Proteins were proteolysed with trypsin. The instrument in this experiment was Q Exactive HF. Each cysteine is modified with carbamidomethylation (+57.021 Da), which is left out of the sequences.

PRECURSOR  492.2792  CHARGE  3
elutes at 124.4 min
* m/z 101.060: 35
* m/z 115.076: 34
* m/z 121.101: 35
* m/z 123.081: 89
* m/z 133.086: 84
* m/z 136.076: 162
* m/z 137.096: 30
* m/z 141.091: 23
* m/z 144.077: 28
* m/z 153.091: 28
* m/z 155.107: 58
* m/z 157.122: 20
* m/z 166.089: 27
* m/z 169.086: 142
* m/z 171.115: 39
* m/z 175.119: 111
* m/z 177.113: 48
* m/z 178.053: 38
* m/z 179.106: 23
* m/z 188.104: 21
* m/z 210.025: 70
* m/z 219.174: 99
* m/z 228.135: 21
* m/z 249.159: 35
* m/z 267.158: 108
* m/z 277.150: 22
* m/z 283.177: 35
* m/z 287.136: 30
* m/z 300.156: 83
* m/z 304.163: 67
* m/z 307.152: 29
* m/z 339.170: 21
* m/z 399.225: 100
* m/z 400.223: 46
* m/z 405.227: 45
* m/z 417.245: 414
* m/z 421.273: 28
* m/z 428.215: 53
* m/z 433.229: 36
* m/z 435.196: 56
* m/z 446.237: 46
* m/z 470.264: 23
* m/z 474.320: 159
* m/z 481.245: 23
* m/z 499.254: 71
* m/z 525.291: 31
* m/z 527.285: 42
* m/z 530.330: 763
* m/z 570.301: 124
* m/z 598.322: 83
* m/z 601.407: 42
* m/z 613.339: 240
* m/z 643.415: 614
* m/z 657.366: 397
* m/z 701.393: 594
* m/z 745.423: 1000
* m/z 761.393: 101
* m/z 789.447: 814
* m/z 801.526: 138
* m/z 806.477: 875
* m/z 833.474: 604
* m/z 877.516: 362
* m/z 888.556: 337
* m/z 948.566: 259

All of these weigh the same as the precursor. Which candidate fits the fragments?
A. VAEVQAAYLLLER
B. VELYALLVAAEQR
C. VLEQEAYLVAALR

Select A (VAEVQAAYLLLER). Matching the b and y ions to the spectrum gives 13 for A, 1 for B and 2 for C.

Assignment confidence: 0.99
Fragment ions:
806.477 → y6
789.447 → y6-NH3
530.330 → y4
643.415 → y5
417.245 → y3
877.516 → y7
948.566 → y8
136.076 → immonium Y
175.119 → y1
399.225 → b4
598.322 → b6
300.156 → b3
304.163 → y2
428.215 → AEVQ internal
400.223 → y3-NH3
527.285 → b5
171.115 → b2
287.136 → y2-NH3
228.135 → VQ internal